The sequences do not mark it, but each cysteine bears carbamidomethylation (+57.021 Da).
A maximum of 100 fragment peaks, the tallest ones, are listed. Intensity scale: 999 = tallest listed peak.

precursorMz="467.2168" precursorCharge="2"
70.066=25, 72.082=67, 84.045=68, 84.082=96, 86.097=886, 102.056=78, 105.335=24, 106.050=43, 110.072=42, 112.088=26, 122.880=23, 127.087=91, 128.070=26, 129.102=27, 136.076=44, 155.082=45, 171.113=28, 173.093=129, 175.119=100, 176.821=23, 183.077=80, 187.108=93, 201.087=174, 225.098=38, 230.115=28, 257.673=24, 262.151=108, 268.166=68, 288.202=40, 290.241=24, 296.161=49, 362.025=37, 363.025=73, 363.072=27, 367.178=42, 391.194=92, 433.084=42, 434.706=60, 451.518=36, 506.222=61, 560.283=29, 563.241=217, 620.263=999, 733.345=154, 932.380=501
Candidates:
1. EAIGGDESR	0.99
Mods: none | Elemental formula: C36H60N12O17 | Calculated mass: 932.4199 Da | Matched intensity: 66% | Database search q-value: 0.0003 | From protein: DNA topoisomerase 1 (topA, Q9HZJ5) | Protein's organism: Pseudomonas aeruginosa | Order not fixed by the main ion series: E1-A2
Peak identities: 620.263 is y6+ | 86.097 is L/I immonium | 563.241 is y5+ | 201.087 is b2+ | 733.345 is y7+ | 173.093 is a2+ | 262.151 is y2+ | 175.119 is y1+ | 391.194 is y3+ | 183.077 is b2-H2O+ | 102.056 is a1+ | 84.045 is E-H2O immonium | 506.222 is y4+ | 296.161 is b3-H2O+ | 367.178 is y7++ | 171.113 is int(IG) | 112.088 is R-NH3 immonium

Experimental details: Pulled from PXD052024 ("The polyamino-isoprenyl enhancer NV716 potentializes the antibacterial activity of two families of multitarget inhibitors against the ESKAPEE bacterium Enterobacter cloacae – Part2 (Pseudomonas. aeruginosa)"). This one is from Pseudomonas aeruginosa BWHPSA046. The sample: strain: PAO1; material: total cell lysate; extract: streptavidin enrichment of desthiobiotin-clicked proteins. Proteins were digested with trypsin. Instrument for these spectra: Q Exactive Plus. Note that fragments of known charge are reported as if singly charged.